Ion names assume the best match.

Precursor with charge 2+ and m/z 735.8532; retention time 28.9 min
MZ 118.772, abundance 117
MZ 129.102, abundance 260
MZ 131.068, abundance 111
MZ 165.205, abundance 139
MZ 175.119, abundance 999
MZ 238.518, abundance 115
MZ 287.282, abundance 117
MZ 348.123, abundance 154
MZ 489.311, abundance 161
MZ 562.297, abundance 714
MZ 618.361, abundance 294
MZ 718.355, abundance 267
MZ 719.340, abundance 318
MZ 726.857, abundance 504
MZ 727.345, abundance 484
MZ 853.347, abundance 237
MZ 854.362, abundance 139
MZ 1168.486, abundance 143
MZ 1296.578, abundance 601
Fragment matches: y1 = 175.119; y4 = 489.311; y5 = 618.361; y9++ = 562.297; b3 = 348.123; b7 = 853.347; b10 = 1168.486; b11 = 1296.578; precursor-H2O++ = 726.857; precursor-NH3++ = 727.345
Top candidate: MTDFSRDESVKR, 90%
PTMs: none
Precursor error: -1.0 ppm
Share of listed intensity explained: 73%
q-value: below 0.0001
Protein: GTPase Obg (obgE, A0ABM5LZJ7)
Protein positions: 381-392
Taxon: Bacillus atrophaeus
Measured neutral mass: 1469.692 Da
Stretches of unproven order: M1-D3, F4-D7, S9-V10

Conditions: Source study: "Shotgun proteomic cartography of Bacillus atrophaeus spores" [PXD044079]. Sample from Bacillus atrophaeus ATCC 9372. The sample: strain: ATCC 9372; material: spores; extract: SDS-PAGE single band, trypsin digest. For digestion, trypsin was used. The peptides were measured on Q Exactive HF.